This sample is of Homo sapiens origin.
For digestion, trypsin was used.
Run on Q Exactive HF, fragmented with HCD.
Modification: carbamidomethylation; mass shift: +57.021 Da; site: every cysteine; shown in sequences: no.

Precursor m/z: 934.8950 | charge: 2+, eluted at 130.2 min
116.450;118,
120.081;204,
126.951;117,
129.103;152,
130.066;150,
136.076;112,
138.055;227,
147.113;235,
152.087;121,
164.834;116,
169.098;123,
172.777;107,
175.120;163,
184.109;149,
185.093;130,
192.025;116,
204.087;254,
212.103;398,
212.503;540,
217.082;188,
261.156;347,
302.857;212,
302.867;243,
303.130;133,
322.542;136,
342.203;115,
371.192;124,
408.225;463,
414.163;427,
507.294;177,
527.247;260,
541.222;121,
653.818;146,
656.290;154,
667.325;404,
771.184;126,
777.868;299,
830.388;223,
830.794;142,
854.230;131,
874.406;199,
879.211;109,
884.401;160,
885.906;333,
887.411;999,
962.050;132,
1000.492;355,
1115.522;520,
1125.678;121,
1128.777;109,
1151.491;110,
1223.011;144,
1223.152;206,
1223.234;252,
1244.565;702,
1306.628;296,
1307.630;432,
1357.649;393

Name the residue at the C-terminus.
Lysine (K)

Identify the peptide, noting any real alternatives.
1) TDS[Phospho]QLEDLGYCVFNK	0.98

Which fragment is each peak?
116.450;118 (n/a),
120.081;204 (imm. F),
126.951;117 (n/a),
129.103;152 (y1-H2O),
130.066;150 (n/a),
136.076;112 (imm. Y),
138.055;227 (n/a),
147.113;235 (y1),
152.087;121 (n/a),
164.834;116 (n/a),
169.098;123 (n/a),
172.777;107 (n/a),
175.120;163 (n/a),
184.109;149 (n/a),
185.093;130 (n/a),
192.025;116 (n/a),
204.087;254 (n/a),
212.103;398 (n/a),
212.503;540 (n/a),
217.082;188 (b2),
261.156;347 (y2),
302.857;212 (n/a),
302.867;243 (n/a),
303.130;133 (n/a),
322.542;136 (n/a),
342.203;115 (n/a),
371.192;124 (internal-QLE),
408.225;463 (y3),
414.163;427 (b4-H3PO4),
507.294;177 (y4),
527.247;260 (b5-H3PO4),
541.222;121 (n/a),
653.818;146 (n/a),
656.290;154 (b6-H3PO4),
667.325;404 (y5),
771.184;126 (n/a),
777.868;299 (y13-H3PO4^2+),
830.388;223 (y6),
830.794;142 (n/a),
854.230;131 (n/a),
874.406;199 (n/a),
879.211;109 (n/a),
884.401;160 (b8-H3PO4),
885.906;333 (precursor-H3PO4^2+),
887.411;999 (y7),
962.050;132 (n/a),
1000.492;355 (y8),
1115.522;520 (y9),
1125.678;121 (n/a),
1128.777;109 (n/a),
1151.491;110 (n/a),
1223.011;144 (n/a),
1223.152;206 (n/a),
1223.234;252 (n/a),
1244.565;702 (y10),
1306.628;296 (n/a),
1307.630;432 (n/a),
1357.649;393 (y11)

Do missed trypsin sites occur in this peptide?
The peptide contains none.

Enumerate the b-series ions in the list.
b2.

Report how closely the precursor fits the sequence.
The mass error is +2.9 ppm, as the calculated m/z is 934.8922.

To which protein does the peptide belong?
Microtubule-associated protein 2 (MAP2, P11137), residues 860 to 874.